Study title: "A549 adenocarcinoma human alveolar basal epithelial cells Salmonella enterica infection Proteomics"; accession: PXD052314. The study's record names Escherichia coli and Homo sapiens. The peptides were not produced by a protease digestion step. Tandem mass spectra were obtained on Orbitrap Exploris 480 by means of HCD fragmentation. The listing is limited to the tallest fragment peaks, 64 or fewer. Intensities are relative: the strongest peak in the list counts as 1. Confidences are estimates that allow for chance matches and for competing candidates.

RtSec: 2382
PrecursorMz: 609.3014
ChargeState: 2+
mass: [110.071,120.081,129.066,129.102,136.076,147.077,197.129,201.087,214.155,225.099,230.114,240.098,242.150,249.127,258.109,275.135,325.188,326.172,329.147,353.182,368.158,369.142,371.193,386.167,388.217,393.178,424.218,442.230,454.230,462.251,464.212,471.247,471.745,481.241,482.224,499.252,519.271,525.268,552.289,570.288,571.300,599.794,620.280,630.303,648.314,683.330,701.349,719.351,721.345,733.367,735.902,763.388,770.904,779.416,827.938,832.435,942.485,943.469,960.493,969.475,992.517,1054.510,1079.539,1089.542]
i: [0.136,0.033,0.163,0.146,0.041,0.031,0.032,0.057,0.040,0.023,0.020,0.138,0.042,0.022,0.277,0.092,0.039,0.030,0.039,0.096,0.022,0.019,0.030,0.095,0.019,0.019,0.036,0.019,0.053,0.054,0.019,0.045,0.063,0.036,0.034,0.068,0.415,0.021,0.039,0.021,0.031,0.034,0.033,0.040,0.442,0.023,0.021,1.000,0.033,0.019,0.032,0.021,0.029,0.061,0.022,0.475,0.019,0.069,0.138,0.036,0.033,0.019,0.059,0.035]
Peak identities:
y_2 +MV: 249.127
y_4 +GR: 462.251
y_5 +G: 519.271
y_6 +E: 648.314
y_7 +A: 719.351
y_8 +L: 832.435
y_9 +Q: 960.493
y_10 +E: 1089.542
b_2 +GA: 129.066
b_3 +E: 258.109
b_4 +Q: 386.167
b_5 +L: 499.252
b_6 +A: 570.288
b_10: 969.475
y_6-H2O: 630.303
y_9-H2O: 942.485
y_9-NH3: 943.469
y_9-H2O(2+): 471.745
b_3-H2O: 240.098
b_4-H2O: 368.158
b_4-NH3: 369.142
b_5-H2O: 481.241
b_5-NH3: 482.224
a_3: 230.114
internal AE: 201.087
internal QL-CO: 214.155
internal QL: 242.150
internal AEQ: 329.147
internal EQL-H2O: 353.182
internal EQL: 371.193
internal AEQL: 442.230
Candidate: GAEQLAEGGRMV, 0.99
Mods: none; Monoisotopic mass: 1216.5870 Da; Bonds covered: 8 of 11; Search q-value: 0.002; Organism: Homo sapiens